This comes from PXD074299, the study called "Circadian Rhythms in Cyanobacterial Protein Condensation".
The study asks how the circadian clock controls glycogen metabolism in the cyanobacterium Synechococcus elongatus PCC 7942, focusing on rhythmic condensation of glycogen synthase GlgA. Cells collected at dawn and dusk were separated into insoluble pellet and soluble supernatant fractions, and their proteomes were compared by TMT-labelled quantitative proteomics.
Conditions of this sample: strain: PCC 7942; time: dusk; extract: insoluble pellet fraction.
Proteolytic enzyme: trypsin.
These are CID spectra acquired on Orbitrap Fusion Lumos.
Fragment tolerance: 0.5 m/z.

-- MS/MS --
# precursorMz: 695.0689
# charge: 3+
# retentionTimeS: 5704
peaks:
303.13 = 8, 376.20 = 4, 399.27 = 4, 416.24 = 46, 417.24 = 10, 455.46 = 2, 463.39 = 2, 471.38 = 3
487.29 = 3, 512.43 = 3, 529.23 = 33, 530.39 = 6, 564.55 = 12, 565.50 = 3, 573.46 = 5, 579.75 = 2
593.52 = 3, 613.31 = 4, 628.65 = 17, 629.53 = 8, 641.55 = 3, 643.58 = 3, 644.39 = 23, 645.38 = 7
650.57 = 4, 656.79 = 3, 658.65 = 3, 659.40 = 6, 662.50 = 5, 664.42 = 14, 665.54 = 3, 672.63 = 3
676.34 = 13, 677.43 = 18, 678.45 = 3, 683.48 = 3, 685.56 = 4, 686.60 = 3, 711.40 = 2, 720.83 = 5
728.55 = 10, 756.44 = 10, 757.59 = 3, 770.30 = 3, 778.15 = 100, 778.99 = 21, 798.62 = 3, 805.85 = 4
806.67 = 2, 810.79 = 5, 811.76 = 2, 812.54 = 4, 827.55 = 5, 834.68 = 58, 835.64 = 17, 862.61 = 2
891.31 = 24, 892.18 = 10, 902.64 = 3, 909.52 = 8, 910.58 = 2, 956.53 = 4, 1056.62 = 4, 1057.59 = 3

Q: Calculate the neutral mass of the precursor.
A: 2082.185 Da, i.e. (m/z − 1.00728) × 3.

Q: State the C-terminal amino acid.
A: Arginine, symbol R.

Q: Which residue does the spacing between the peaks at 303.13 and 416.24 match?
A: The spacing of 113.11 matches leucine or isoleucine (L/I), whose residue mass is 113.08.

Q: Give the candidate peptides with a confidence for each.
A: (+229.16)-MLVAPPAFAEAQVLLQR
P(correct): 99%

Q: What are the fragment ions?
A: 303.13 -> y2, 399.27 -> y3-NH3, 416.24 -> y3, 417.24 -> y3 13C, 529.23 -> y4, 530.39 -> y4 13C, 564.55 -> b9(2+), 573.46 -> b3, 628.65 -> b10(2+), 644.39 -> b4, 645.38 -> b4 13C, 664.42 -> b11(2+), 728.55 -> b12(2+), 756.44 -> y6, 757.59 -> y6 13C, 778.15 -> b13(2+), 827.55 -> y7, 834.68 -> b14(2+), 891.31 -> b15(2+), 909.52 -> b7, 910.58 -> b7 13C, 956.53 -> y8, 1056.62 -> b8, 1057.59 -> b8 13C

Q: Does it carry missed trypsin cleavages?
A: No.

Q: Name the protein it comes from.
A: Anthranilate phosphoribosyltransferase (trpD, Q31LB6), residues 1 to 17; the same sequence is also encoded elsewhere (other genes: 1).

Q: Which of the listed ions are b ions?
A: b3, b4, b7, b8, b9, b10, b11, b12, b13, b14 and b15.